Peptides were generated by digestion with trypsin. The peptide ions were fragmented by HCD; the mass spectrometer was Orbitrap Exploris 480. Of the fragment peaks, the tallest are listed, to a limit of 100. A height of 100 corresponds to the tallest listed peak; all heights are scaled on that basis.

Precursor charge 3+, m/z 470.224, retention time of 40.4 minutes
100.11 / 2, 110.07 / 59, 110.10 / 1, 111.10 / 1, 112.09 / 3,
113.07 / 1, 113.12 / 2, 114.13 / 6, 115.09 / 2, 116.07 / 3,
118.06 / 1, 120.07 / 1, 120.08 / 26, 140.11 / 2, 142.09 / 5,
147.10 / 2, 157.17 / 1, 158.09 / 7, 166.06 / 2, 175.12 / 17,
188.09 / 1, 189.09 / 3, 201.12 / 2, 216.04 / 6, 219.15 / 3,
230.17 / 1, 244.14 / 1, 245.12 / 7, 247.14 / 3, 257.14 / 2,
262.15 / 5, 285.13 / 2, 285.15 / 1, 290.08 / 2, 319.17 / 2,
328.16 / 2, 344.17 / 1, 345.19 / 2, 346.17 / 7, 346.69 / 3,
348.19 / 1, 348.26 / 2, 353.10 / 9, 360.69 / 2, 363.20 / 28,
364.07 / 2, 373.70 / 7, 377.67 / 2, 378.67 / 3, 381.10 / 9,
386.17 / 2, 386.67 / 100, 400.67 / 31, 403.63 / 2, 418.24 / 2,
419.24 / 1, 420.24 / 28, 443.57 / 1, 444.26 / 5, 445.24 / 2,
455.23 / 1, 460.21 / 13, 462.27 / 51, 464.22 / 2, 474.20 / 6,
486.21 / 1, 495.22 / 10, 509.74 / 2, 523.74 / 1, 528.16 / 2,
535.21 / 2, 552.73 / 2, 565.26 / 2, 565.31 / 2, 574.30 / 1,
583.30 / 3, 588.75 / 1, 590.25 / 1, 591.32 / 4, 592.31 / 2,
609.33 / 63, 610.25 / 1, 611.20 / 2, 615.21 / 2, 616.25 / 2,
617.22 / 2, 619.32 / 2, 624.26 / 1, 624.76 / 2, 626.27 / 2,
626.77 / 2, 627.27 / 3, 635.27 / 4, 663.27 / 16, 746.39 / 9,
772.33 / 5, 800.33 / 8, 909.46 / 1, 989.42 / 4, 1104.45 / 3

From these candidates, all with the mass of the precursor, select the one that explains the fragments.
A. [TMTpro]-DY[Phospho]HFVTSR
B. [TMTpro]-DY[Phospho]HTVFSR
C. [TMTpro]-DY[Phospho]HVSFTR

Best fit: A

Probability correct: 0.99
Peak annotations: 175.12 y(1) | 262.15 y(2) | 363.20 y(3) | 462.27 y(4) | 609.33 y(5) | 746.39 y(6) | 373.70 y(6)++ | 989.42 y(7) | 495.22 y(7)++ | 420.24 b(1) | 663.27 b(2) | 800.33 b(3) | 400.67 b(3)++ | 474.20 b(4)++ | 523.74 b(5)++ | 158.09 y(1)-NH3 | 244.14 y(2)-H2O | 245.12 y(2)-NH3 | 345.19 y(3)-H2O | 346.17 y(3)-NH3 | 444.26 y(4)-H2O | 445.24 y(4)-NH3 | 591.32 y(5)-H2O | 592.31 y(5)-NH3 | 486.21 y(7)-H2O++ | 565.26 b(6)-H2O++ | 635.27 a(2) | 772.33 a(3) | 464.22 precursor-H2O+++ | 189.09 int(TS) | 201.12 int(VT) | 219.15 int(FV-CO) | 247.14 int(FV) | 257.14 int(HF-CO) | 285.13 int(HF) | 348.19 int(FVT) | 353.10 int(Y[Phospho]H-CO) | 381.10 int(Y[Phospho]H) | 528.16 int(Y[Phospho]HF) | 110.07 immonium H | 112.09 immonium R-NH3 | 120.08 immonium F | 216.04 immonium Y(ph)